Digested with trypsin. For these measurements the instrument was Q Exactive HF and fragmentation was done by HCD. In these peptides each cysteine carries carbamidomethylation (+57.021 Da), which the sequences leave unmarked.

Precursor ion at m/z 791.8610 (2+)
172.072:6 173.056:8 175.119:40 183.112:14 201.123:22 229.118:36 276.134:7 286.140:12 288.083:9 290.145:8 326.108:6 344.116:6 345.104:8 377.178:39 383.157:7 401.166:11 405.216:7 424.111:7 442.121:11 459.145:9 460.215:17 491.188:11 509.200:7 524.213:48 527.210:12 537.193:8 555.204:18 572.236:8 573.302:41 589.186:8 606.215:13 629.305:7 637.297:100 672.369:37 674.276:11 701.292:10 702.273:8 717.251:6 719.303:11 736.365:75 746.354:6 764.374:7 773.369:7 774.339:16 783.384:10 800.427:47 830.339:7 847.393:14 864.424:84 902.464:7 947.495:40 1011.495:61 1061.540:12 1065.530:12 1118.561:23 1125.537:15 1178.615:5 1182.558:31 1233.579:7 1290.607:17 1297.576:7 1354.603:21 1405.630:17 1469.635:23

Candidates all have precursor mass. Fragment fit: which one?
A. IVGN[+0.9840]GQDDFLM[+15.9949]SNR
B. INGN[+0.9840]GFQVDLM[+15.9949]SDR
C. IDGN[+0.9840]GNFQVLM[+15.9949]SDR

Option C: IDGN[+0.9840]GNFQVLM[+15.9949]SDR. b and y ions matched in the spectrum: 3 for A, 6 for B and 18 for C.

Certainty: firm
Labelled peaks: 172.072 -> internal-GN | 173.056 -> internal-DG | 175.119 -> y1 | 201.123 -> a2 | 229.118 -> b2 | 276.134 -> internal-FQ | 286.140 -> b3 | 288.083 -> internal-DGN[+0.9840] | 290.145 -> y2 | 345.104 -> internal-DGN[+0.9840]G | 377.178 -> y3 | 383.157 -> b4-H2O | 401.166 -> b4 | 460.215 -> y4-CH4SO | 524.213 -> y4 | 555.204 -> b6-NH3 | 572.236 -> b6 | 573.302 -> y5-CH4SO | 637.297 -> y5 | 672.369 -> y6-CH4SO | 701.292 -> b7-H2O | 702.273 -> b7-NH3 | 719.303 -> b7 | 736.365 -> y6 | 800.427 -> y7-CH4SO | 830.339 -> b8-NH3 | 847.393 -> y7-NH3 | 864.424 -> y7 | 947.495 -> y8-CH4SO | 1011.495 -> y8 | 1061.540 -> y9-CH4SO | 1118.561 -> y10-CH4SO | 1125.537 -> y9 | 1182.558 -> y10 | 1233.579 -> y11-CH4SO | 1290.607 -> y12-CH4SO | 1297.576 -> y11 | 1354.603 -> y12 | 1405.630 -> y13-CH4SO | 1469.635 -> y13